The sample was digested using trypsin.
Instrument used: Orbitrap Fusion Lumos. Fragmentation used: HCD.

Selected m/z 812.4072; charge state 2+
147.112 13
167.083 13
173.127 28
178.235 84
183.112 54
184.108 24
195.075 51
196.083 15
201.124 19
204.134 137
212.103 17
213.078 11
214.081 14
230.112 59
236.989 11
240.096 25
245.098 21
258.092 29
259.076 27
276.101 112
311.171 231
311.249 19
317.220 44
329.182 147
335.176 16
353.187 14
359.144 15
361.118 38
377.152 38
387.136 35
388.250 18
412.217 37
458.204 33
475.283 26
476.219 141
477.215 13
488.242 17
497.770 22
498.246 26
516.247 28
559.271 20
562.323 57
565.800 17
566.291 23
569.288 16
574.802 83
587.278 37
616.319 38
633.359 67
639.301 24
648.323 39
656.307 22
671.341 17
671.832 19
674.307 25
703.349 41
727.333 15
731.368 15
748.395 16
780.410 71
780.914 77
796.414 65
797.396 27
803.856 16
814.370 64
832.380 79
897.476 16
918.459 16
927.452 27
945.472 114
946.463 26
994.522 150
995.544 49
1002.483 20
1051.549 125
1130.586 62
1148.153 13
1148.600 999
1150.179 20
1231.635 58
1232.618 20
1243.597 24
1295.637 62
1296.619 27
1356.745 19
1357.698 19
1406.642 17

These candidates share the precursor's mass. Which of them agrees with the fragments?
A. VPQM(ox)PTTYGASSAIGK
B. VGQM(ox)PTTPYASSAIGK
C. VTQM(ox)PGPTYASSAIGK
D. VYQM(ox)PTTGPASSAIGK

It's C: VTQM(ox)PGPTYASSAIGK.

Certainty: 99%
Fragment ions: 147.112 (y1), 204.134 (y2), 317.220 (y3), 388.250 (y4), 475.283 (y5), 562.323 (y6), 633.359 (y7), 796.414 (y8), 897.476 (y9), 994.522 (y10), 497.770 (y10^2+), 1051.549 (y11), 1148.600 (y12), 574.802 (y12^2+), 1295.637 (y13), 648.323 (y13^2+), 201.124 (b2), 329.182 (b3), 476.219 (b4), 727.333 (b7), 1130.586 (y12-18), 565.800 (y12-18^2+), 566.291 (y12-17^2+), 1231.635 (y13-64), 616.319 (y13-64^2+), 1406.642 (y14-17), 703.349 (y14-18^2+), 183.112 (b2-18), 311.171 (b3-18), 458.204 (b4-18), 1243.597 (b13-64), 173.127 (a2), 780.410 (precursor-64^2+), 212.103 (int(TQ-18)), 230.112 (int(TQ)), 245.098 (int(M(ox)P)), 276.101 (int(QM(ox))), 377.152 (int(TQM(ox))), 516.247 (int(PGPTY)), 780.914 (precursor-64^2+ isotope)